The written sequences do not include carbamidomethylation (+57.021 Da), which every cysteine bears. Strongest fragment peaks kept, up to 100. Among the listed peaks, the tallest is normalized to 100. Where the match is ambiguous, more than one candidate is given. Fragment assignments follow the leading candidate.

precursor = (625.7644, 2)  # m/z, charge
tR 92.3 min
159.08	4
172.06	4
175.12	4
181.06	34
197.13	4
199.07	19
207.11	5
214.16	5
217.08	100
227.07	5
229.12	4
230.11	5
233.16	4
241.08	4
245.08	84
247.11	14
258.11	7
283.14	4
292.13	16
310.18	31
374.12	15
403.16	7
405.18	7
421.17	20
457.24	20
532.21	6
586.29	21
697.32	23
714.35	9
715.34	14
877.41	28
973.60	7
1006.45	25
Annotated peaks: a2 (217.08), b2-H2O (227.07), internal QE-CO (230.11), b2 (245.08), internal QE (258.11), internal YQ (292.13), y2 (310.18), b3 (374.12), internal EYQ-H2O (403.16), internal QEF (405.18), internal EYQ (421.17), y3 (457.24), y4 (586.29), y5-NH3 (697.32), y5 (714.35), y6 (877.41), y7 (1006.45)
Best hit: DEEYQEFYK
Posterior probability: 0.99
Molecular formula: C57H75N11O21
Bond coverage: 6 of 8
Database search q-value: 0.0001
Protein: Chaperone protein HtpG (htpG, Q9I3C5)
Protein positions: 249-257
Organism: Pseudomonas aeruginosa
Residues whose order the peaks leave open: D1-E2, Y8-K9

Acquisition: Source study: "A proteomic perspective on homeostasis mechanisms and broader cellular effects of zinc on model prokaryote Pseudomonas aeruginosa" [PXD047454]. Sampled organism(s): Pseudomonas aeruginosa PAO1. The sample: material: cells; medium: M9 minimal medium; time: 16 h (mid-log phase). Proteins were proteolysed with trypsin. Spectra were acquired on Q Exactive.